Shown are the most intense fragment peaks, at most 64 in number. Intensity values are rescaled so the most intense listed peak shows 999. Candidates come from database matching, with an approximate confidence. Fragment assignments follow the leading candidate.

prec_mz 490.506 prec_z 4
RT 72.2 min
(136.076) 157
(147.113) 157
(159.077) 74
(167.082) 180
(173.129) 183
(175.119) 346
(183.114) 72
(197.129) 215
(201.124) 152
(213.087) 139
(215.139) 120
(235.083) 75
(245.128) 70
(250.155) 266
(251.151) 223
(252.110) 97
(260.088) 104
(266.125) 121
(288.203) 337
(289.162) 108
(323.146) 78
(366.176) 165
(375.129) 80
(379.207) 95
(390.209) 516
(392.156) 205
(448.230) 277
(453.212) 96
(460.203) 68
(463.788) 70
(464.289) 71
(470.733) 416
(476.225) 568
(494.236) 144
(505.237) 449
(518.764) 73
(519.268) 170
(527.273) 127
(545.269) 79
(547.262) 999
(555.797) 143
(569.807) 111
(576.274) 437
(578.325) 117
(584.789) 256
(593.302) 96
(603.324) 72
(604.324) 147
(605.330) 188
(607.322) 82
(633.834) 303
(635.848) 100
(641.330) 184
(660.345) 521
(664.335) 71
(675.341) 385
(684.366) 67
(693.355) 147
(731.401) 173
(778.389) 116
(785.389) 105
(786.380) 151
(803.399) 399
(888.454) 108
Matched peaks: y(1) (175.119) | a(2) (215.139) | internal-LH (251.151) | internal-NH (252.110) | internal-HQ (266.125) | y(2) (289.162) | internal-NHA (323.146) | internal-DLH (366.176) | internal-LHQ (379.207) | y(3) (390.209) | y(8)(2+) (470.733) | b(4)-H2O (476.225) | b(4) (494.236) | y(4) (505.237) | y(9)-NH3(2+) (518.764) | y(9)(2+) (527.273) | b(5)-H2O (547.262) | b(10)-H2O(2+) (569.807) | y(5) (576.274) | y(10)(2+) (584.789) | b(11)-H2O(2+) (633.834) | y(11)(2+) (641.330) | b(6)-H2O (660.345) | y(6) (675.341) | y(7)-NH3 (786.380) | y(7) (803.399) | b(8)-H2O (888.454)
Candidate: EINHALLDLHQVADTNR
Estimated confidence: 99%
Bond coverage: 12 of 16
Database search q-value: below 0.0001
Protein match: Ferritin (NEMVEDRAFT_v1g208427, A7S8I5)
Protein positions: 182-198
Measured neutral mass: 1957.995 Da

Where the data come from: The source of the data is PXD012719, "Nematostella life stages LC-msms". Sample origin: Nematostella vectensis. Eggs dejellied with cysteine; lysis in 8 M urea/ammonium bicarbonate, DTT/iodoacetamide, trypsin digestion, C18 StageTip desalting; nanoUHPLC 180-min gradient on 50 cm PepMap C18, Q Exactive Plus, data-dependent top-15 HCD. The digest was prepared with trypsin. Fragmentation method: HCD.